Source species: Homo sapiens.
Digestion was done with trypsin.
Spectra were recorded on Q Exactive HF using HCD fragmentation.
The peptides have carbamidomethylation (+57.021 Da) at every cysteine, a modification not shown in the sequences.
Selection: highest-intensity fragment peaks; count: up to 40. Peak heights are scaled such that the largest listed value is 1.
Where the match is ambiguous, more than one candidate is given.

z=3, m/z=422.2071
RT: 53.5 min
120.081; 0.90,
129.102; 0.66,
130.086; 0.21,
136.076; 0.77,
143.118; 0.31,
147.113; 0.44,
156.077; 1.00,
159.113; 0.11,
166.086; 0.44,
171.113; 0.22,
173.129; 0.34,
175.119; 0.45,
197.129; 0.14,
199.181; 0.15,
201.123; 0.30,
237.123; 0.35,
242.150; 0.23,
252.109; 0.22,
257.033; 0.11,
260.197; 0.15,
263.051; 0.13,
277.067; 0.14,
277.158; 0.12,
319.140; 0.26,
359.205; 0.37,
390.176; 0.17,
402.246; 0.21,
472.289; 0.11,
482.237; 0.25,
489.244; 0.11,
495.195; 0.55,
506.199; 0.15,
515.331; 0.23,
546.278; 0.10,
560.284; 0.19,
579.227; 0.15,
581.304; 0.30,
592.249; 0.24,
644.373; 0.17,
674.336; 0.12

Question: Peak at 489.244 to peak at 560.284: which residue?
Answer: The residue mass of alanine (A) is 71.037, which matches the gap of 71.040.

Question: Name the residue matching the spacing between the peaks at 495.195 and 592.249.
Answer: Gap of 97.054 observed, consistent with residue mass 97.053 for proline (P).

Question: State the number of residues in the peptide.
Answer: Number of residues: 11.

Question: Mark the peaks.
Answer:
  156.077 y1 +H
  319.140 y2 +Y
  390.176 y3 +A
  489.244 y4 +V
  560.284 y5 +A
  252.109 b2 +NH
  495.195 b4 +QD
  592.249 b5 +P
  242.150 int. AVA
  136.076 Imm-Y

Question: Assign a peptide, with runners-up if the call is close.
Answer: NHQDPLAVAYH
How sure: very high

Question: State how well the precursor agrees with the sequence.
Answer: The calculated value is m/z 422.2072, and the resulting error is -0.1 ppm.

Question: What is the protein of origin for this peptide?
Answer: 5'-AMP-activated protein kinase catalytic subunit alpha-1 (PRKAA1, Q13131), residues 326 to 336.